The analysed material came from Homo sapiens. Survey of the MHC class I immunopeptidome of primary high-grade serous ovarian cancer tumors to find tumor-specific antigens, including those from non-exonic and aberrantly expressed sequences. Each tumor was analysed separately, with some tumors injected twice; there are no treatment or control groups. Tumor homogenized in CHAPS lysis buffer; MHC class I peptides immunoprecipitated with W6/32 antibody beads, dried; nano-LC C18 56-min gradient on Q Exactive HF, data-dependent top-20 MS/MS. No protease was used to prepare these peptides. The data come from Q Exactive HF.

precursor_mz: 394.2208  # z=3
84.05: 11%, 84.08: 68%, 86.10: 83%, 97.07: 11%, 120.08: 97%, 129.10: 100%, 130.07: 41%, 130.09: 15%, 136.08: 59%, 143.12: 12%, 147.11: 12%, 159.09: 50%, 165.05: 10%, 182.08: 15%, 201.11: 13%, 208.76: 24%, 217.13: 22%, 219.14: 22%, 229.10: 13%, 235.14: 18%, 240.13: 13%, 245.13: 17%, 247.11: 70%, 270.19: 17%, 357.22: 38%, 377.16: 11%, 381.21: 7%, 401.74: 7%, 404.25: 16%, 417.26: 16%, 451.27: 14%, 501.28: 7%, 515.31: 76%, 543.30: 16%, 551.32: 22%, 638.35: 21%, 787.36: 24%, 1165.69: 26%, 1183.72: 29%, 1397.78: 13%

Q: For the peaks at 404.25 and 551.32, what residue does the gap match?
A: Subtraction gives 147.07, which matches the residue mass of phenylalanine (F) (147.07).

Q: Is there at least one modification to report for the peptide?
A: Nope.

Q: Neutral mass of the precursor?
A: With 1.00728 as the proton mass, (m/z − 1.00728) × 3 = 1179.641 Da.

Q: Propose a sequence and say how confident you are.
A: RISWSFKEK - 99%

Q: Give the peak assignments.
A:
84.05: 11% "Imm-E-H2O", 84.08: 68% "Imm-K-NH3", 86.10: 83% "Imm-L/I", 97.07: 11% "?", 120.08: 97% "Imm-F", 129.10: 100% "y1-H2O", 130.07: 41% "?", 130.09: 15% "y1-NH3", 136.08: 59% "?", 143.12: 12% "?", 147.11: 12% "y1", 159.09: 50% "Imm-W", 165.05: 10% "?", 182.08: 15% "?", 201.11: 13% "?", 208.76: 24% "?", 217.13: 22% "?", 219.14: 22% "?", 229.10: 13% "?", 235.14: 18% "?", 240.13: 13% "?", 245.13: 17% "?", 247.11: 70% "?", 270.19: 17% "b2", 357.22: 38% "b3", 377.16: 11% "?", 381.21: 7% "?", 401.74: 7% "?", 404.25: 16% "y3", 417.26: 16% "?", 451.27: 14% "?", 501.28: 7% "?", 515.31: 76% "a4", 543.30: 16% "b4", 551.32: 22% "y4", 638.35: 21% "y5", 787.36: 24% "?", 1165.69: 26% "?", 1183.72: 29% "?", 1397.78: 13% "?"

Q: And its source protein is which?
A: Ribonuclease P protein subunit p40 (RPP40, O75818), residues 164 to 172.